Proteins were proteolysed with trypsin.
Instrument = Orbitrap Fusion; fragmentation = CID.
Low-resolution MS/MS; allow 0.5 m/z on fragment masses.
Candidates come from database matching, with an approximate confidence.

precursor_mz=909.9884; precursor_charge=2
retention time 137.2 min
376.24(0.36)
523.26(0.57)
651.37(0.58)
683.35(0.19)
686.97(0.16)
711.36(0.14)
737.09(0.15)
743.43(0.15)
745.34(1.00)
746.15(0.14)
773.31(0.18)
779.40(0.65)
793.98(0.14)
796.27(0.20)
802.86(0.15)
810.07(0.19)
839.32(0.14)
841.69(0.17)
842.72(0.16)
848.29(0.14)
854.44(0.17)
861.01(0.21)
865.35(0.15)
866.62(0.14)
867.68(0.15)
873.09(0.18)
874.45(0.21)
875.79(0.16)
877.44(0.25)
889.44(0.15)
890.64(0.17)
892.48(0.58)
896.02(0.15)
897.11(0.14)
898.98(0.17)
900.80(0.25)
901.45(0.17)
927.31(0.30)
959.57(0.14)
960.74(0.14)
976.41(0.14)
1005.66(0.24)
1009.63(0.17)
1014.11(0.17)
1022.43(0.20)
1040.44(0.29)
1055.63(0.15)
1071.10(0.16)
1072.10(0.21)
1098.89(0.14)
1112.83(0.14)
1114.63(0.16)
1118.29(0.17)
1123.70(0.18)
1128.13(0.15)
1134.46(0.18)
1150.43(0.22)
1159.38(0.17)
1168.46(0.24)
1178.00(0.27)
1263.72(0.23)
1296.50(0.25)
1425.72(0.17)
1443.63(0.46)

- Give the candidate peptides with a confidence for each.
  LSEPEEELLQQFK[+229.1629]
Conf.: firm

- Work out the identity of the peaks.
  376.24 is y1 | 523.26 is y2 | 651.37 is y3 | 745.34 is y10 2+ | 779.40 is y4 | 796.27 is b7-H2O | 810.07 is y11 2+ | 874.45 is y5-H2O | 892.48 is y5 | 900.80 is parent-H2O 2+ | 927.31 is b8 | 1005.66 is y6 | 1022.43 is b9-H2O | 1040.44 is b9 | 1134.46 is y7 | 1150.43 is b10-H2O | 1168.46 is b10 | 1263.72 is y8 | 1296.50 is b11 | 1425.72 is b12-H2O | 1443.63 is b12

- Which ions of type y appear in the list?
  y1, y2, y3, y4, y5, y6, y7, y8, y10 and y11.

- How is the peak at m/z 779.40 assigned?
  It is y4 at m/z 779.40: the last 4 residues (QQFK), charge 1+.

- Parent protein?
  Inner nuclear membrane protein Man1 (LEMD3, Q9Y2U8), residues 446 to 458.

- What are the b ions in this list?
  b8, b9, b10, b11 and b12.